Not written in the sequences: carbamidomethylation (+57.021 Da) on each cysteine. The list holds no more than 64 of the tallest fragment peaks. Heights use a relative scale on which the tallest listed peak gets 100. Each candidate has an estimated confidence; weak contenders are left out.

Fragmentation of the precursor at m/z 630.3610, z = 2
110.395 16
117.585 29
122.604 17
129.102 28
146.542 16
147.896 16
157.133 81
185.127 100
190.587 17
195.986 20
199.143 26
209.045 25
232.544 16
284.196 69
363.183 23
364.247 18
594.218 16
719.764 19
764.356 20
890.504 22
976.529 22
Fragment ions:
y_3+ +TDK: 363.183
y_9+: 976.529
b_2+ +AI: 185.127
b_3+ +V: 284.196
y_1-H2O+: 129.102
a_2+: 157.133
int(VV): 199.143
Call: AIVVLTVSNTDK (0.90)
Mods: none
Mass error: -4.6 ppm
Share of listed intensity explained: 57%
Bond coverage: 3 of 11
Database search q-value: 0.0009
Protein match: ACT domain-containing protein (NITMOv2_2302, A0A0K2GCP3)
Protein positions: 112-123
Protein's organism: Nitrospira moscoviensis
Observed mass: 1258.707 Da
Residues whose order the peaks leave open: A1-I2, V4-N9, T10-K12

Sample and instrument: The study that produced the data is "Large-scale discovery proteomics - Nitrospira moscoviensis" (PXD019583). The sample analysed here came from Nitrospira moscoviensis. Conditions of this sample: run type: fraction series; strain: M-1; genome: NZ_CP011801.1; material: cells; medium: NOB mineral salts medium with nitrite; setting: membrane bioreactor, steady state; extract: soluble protein fraction, high pH reversed-phase fractionated; fraction: high pH fraction 7. Proteolysis was carried out with trypsin. What were the spectra measured on? Q Exactive.